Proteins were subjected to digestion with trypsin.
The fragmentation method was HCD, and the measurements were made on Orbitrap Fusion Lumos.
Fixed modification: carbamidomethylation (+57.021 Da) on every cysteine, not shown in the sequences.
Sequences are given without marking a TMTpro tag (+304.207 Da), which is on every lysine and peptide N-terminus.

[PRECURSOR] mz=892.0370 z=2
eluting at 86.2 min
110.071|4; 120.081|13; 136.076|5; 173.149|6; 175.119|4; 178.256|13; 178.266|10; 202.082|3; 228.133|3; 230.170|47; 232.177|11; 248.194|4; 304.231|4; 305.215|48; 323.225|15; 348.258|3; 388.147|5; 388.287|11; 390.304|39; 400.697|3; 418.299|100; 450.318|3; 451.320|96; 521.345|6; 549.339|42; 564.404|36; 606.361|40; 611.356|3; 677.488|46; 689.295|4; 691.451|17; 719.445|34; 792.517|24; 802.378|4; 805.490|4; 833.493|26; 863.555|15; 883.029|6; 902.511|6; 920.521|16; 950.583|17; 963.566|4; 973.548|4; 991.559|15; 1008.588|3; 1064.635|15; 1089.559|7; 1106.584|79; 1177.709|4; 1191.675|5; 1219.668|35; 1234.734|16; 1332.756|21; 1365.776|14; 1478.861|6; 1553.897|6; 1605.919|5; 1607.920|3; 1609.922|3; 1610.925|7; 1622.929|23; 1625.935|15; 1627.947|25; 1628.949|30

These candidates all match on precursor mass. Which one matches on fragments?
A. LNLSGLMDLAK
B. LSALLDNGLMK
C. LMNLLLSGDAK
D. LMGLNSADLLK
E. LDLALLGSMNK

Chosen: D (LMGLNSADLLK). Matching the b and y ions to the spectrum gives 4 for A, 4 for B, 6 for C, 20 for D and 4 for E.

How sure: 0.99
Assignments:
202.082  int. NS
228.133  int. LN
305.215  tag ion
388.147  int. NSAD
390.304  a1
418.299  b1
451.320  y1
521.345  a2
549.339  b2
564.404  y2
606.361  b3
677.488  y3
691.451  a4
719.445  b4
792.517  y4
805.490  a5
833.493  b5
863.555  y5
883.029  parent-H2O++
902.511  b6-H2O
920.521  b6
950.583  y6
963.566  a7
973.548  b7-H2O
991.559  b7
1064.635  y7
1089.559  b8-NH3
1106.584  b8
1177.709  y8
1191.675  a9
1219.668  b9
1234.734  y9
1332.756  b10
1365.776  y10